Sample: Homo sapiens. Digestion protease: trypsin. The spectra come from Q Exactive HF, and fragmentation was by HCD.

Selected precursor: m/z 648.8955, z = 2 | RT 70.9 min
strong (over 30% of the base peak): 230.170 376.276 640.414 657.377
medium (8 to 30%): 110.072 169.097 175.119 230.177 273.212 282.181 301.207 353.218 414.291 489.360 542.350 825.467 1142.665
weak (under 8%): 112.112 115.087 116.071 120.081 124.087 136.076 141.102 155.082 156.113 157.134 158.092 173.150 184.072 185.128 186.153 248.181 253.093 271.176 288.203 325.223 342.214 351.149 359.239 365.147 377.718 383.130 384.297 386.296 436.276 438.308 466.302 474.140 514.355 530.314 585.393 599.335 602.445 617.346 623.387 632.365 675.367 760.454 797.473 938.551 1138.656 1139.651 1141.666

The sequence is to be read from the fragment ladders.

The neutral mass is 1295.776 Da for the 2+ precursor at m/z 648.8955.

y ladder as read from the C-terminus, with water plus a proton (19.018) as the base:
y1 175.119: +156.101 = R
y2 288.203: +113.084 = L/I
y3 359.239: +71.036 = A
y? 640.414: +281.175 = an unassigned stretch
Final y -> MH+: 656.37 = an unassigned stretch

Take a proton (1.007) as the start and read the b series from the N-terminus:
b1 301.207: +300.200 = A with the terminal +229.16
b2 414.291: +113.084 = L/I
b3 542.350: +128.059 = Q
b4 657.377: +115.027 = D
b6 825.467: +168.090 = a gap that fits A + P (order open)
b7 938.551: +113.084 = L/I
Delta (MH+ - H2O - last b): 340.22 = an unassigned stretch

Putting the steps together: [TMT6plex]-ALQD<168.090>LALR. This is not a full sequence. I and L are not distinguished.

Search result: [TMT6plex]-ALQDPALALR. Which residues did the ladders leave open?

168.090: PA, 168.090 by calculation
The whole peptide comes to 1295.776 Da, against 1295.776 measured.

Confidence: 99%
Annotated peaks: {"141.102": "int(PA-CO)", "157.134": "int(AL-CO)", "158.092": "y1-NH3", "169.097": "int(PA)", "175.119": "y1", "185.128": "int(AL)", "230.170": "tag ion", "271.176": "y2-NH3", "273.212": "a1", "282.181": "int(PAL)", "288.203": "y2", "301.207": "b1", "342.214": "y3-NH3", "353.218": "int(PALA)", "359.239": "y3", "386.296": "a2", "414.291": "b2", "466.302": "int(PALAL)", "514.355": "a3", "542.350": "b3", "623.387": "y6-NH3", "640.414": "y6", "657.377": "b4", "797.473": "a6", "825.467": "b6", "938.551": "b7"}